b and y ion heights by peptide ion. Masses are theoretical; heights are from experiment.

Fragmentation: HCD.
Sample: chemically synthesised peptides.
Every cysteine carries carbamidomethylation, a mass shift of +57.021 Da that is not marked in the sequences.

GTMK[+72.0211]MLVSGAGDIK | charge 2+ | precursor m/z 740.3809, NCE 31
990.5289 (1000) = y10
647.3359 (857) = y7
746.4043 (649) = y8
859.4883 (569) = y9
560.3038 (465) = y6
260.1969 (414) = y2
147.1128 (354) = y1
490.2330 (288) = b4
503.2824 (215) = y5
1190.6449 (177) = y11
432.2453 (137) = y4
290.1169 (122) = b3
621.2735 (94) = b5
1321.6854 (61) = y12
159.0764 (56) = b2
833.4260 (46) = b7
489.2434 (38) = b9 2+
553.2726 (31) = b11 2+
977.4794 (26) = b9
661.3464 (25) = y12 2+
1105.5381 (20) = b11
734.3575 (16) = b6
595.8261 (9) = y11 2+
610.7861 (6) = b12 2+

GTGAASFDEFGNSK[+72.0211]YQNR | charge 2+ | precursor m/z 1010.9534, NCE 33
175.1190 (1000) = y1
1038.4963 (763) = y8
1185.5647 (529) = y9
580.2838 (400) = y4
417.2205 (345) = y3
867.4319 (294) = y6
287.1350 (283) = b4
1314.6073 (282) = y10
289.1619 (231) = y2
780.3999 (197) = y5
981.4749 (193) = y7
1429.6343 (163) = y11
216.0979 (160) = b3
1576.7026 (139) = y12
1663.7347 (138) = y13
159.0764 (131) = b2
358.1721 (117) = b5
1734.7719 (32) = y14
592.2725 (26) = b7

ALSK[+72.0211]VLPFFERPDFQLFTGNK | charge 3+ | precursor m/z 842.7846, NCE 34
921.9623 (1000) = y15 2+
978.5043 (591) = y16 2+
147.1128 (575) = y1
185.1284 (556) = b2
318.1772 (470) = y3
419.2249 (392) = y4
566.2933 (292) = y5
272.1605 (238) = b3
261.1557 (233) = y2
1166.5841 (204) = y10
873.4359 (163) = y14 2+
679.3774 (161) = y6
571.3450 (149) = b5
472.2766 (124) = b4